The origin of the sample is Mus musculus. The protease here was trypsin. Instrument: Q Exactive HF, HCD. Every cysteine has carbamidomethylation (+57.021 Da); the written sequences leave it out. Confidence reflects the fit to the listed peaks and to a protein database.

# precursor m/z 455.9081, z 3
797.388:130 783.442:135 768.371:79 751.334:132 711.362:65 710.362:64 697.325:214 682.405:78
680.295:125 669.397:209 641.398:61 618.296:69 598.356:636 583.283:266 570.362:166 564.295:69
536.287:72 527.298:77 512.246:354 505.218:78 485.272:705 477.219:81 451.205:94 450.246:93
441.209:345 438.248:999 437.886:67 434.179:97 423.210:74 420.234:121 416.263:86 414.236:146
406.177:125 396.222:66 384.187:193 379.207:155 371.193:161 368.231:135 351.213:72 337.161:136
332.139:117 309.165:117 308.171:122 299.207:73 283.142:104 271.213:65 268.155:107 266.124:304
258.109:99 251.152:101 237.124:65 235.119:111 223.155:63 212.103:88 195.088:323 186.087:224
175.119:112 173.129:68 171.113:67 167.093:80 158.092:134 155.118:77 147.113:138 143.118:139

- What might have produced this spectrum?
  KVADALANAAGHLD (99%)

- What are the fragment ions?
  y3 at 384.187, y4 at 441.209, y5 at 512.246, y6 at 583.283, y7 at 697.325, y8 at 768.371, b3 at 299.207, b4 at 414.236, b5 at 485.272, b6 at 598.356, b7 at 669.397, b8 at 783.442, y4-H2O(2+) at 212.103, y6-H2O(2+) at 283.142, y7-NH3 at 680.295, y8-NH3 at 751.334, b4-H2O at 396.222, a3 at 271.213, a6 at 570.362, a7 at 641.398, ADA internal at 258.109, AGH internal at 266.124, GHL internal at 308.171, AAGH internal at 337.161, ADAL internal at 371.193, AGHL internal at 379.207